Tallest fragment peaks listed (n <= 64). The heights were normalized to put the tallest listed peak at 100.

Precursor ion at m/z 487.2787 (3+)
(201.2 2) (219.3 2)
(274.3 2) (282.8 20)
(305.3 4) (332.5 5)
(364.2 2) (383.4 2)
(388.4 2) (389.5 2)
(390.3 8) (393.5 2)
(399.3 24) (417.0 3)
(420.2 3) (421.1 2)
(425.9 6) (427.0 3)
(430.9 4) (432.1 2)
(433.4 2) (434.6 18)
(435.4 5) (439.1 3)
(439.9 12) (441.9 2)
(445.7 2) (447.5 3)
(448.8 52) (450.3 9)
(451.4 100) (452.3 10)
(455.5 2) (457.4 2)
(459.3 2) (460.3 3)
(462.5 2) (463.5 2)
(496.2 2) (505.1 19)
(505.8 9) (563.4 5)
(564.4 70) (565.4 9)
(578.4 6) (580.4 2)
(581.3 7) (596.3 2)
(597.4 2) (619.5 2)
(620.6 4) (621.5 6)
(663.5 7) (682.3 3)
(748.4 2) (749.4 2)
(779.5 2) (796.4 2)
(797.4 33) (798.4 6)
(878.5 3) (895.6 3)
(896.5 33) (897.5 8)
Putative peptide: [iTRAQ8plex]-EM[Oxidation]TDVLK[iTRAQ8plex] (confidence 99%)
Mods: an iTRAQ 8-plex tag on the N-terminus, oxidation on M2 and an iTRAQ 8-plex tag on K7
Theoretical neutral mass: 1458.8213 Da
Intensity explained: 72%
Cleavages seen: 5 of 6
Protein: Transcription elongation factor SPT5 (Supt5h, A0A8I5ZR84)
Protein positions: 258-264
Order not fixed by the main ion series: E1-M2
Interpreted peaks:
- 282.8: y2++
- 399.3: b4++
- 439.9: b5-H2O++
- 448.8: b5++
- 451.4: y1
- 452.3: y1 isotope
- 505.1: b6++ or y6-H2O++
- 564.4: y2
- 565.4: y2 isotope
- 581.3: b2
- 663.5: y3
- 682.3: b3
- 797.4: b4
- 798.4: b4 isotope
- 878.5: b5-H2O
- 896.5: b5
- 897.5: b5 isotope

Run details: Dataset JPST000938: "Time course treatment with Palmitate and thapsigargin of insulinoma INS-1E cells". The specimen is from Rattus rattus. Conditions of this sample: material: INS-1E insulinoma cells; strain: INS-1E. Protease: trypsin. Run on LTQ Orbitrap Velos, fragmented with CID. Fragment masses are of low resolution, good to about 0.5 m/z.